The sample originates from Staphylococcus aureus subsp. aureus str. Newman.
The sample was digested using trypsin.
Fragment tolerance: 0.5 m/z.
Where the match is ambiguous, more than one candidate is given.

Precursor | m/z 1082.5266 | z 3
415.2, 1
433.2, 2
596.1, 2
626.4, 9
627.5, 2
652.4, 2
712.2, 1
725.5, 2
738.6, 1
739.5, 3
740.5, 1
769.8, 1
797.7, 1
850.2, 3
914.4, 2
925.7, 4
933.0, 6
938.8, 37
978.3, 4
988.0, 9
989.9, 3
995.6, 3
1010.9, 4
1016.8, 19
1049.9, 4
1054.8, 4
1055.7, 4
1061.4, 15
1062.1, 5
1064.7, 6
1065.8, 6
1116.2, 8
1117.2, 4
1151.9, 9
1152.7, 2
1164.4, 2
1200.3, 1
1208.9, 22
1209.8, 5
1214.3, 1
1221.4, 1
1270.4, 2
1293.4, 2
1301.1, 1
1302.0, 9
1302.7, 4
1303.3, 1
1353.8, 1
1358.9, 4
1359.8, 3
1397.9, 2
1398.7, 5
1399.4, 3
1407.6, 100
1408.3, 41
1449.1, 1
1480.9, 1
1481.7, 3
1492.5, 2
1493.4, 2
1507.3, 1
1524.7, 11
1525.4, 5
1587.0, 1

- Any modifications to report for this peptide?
  Yes, it bears oxidation on M4, a heavy SILAC label on K18 and a heavy SILAC label on K28.

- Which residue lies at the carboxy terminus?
  The residue is lysine (K).

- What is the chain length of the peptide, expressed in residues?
  Length: 28 residues.

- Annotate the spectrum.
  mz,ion
626.4,y6
739.5,y7 +I
925.7,y9 +SV
1054.8,y10 +E
850.2,y15(2+)
914.4,y16(2+) +Q
978.3,y17(2+) +Q
1116.2,y19(2+) +FE
1151.9,y20(2+) +A
1208.9,y21(2+) +N
1358.9,y23(2+) +NW
1407.6,y24(2+) +P
938.8,y24(3+)
988.0,y25(3+) +M(+15.99)
1524.7,y26(2+) +S
1016.8,y26(3+)
1049.9,y27(3+) +V
1302.0,y22(2+) or b22-18(2+)
627.5,y6 isotope
740.5,y7 isotope

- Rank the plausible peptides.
  VVSM(+15.99)PNWNAFEQQSEEYK(+8.01)ESVIPSSVTK(+8.01)
Certainty: 0.99